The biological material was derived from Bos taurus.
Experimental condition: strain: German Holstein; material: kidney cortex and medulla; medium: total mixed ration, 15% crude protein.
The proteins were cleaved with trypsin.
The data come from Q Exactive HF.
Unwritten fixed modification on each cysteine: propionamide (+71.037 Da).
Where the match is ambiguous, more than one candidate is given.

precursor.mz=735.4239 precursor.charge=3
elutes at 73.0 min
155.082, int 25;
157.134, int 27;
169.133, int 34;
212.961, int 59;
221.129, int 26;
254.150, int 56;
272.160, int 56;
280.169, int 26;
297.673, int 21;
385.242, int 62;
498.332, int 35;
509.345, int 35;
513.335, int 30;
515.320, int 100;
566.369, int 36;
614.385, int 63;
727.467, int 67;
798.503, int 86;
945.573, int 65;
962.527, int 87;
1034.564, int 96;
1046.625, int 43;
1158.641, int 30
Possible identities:
  KGPLIGPPSDPVTFAIVPTGIK (strong)
Theoretical neutral mass: 2203.2616 Da
Precursor mass error: -5.3 ppm
Protein's organism: Bos taurus
Measured neutral mass: 2203.250 Da
Interpreted peaks:
  515.320 y5
  962.527 b10
  798.503 y8
  727.467 y7
  945.573 y9
  614.385 y6
  254.150 internal TGI-H2O
  272.160 internal TGI
  1046.625 y10
  566.369 b6
  509.345 b5
  1158.641 b12
  155.082 internal GP